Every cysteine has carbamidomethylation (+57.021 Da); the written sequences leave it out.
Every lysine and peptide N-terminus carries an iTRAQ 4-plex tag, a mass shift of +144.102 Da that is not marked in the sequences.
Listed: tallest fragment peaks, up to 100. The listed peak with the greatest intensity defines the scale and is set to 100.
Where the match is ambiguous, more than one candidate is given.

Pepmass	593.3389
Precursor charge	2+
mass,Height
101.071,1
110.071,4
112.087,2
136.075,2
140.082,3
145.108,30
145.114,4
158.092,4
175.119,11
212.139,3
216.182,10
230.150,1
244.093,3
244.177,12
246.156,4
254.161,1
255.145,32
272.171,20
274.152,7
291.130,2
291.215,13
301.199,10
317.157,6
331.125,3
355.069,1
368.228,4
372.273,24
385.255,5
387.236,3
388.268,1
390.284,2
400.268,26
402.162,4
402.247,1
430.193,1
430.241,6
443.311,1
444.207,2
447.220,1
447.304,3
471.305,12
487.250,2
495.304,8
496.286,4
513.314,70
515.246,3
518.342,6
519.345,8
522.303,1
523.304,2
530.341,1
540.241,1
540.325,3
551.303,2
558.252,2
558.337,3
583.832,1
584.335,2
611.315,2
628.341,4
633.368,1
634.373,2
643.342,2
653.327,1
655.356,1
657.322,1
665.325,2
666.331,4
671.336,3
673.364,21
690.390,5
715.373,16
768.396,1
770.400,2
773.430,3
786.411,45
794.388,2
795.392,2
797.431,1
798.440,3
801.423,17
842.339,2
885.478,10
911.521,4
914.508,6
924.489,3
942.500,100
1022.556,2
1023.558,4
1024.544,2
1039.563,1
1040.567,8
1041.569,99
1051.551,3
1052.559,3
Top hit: VGVASDQLPR
Certainty: 99%
Next best: n/a
Matched intensity: 68%; Cleavages seen: 9 of 9; Organism: Mus musculus
Labelled peaks: 942.500: y9, 513.314: y4, 786.411: y7, 255.145: y2-NH3, 145.108: cleaved tag, 400.268: b3, 372.273: a3, 673.364: b6, 272.171: y2, 801.423: b7, 715.373: y6, 244.177: b1, 471.305: b4, 175.119: y1, 301.199: b2, 885.478: y8, 216.182: a1, 495.304: y4-H2O, 914.508: b8, 385.255: y3, 628.341: y5, 496.286: y4-NH3, 402.162: internal ASDQ, 158.092: y1-NH3, 368.228: y3-NH3, 773.430: a7, 331.125: internal SDQ, 924.489: y9-H2O, 558.337: b5, 244.093: internal DQ, 540.325: b5-H2O, 584.335: precursor-H2O++, 611.315: y5-NH3, 112.087: immonium R-NH3, 444.207: internal SDQL, 101.071: immonium Q, 655.356: b6-H2O, 254.161: y2-H2O, 768.396: y7-H2O, 443.311: a4, 530.341: a5

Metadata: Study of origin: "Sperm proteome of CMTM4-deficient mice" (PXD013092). The material is from Mus musculus. Recorded for this sample: material: sperm; itraq mix: Cmtm4 knockout and wild type. The digest was prepared with trypsin. Instrument used: Q Exactive.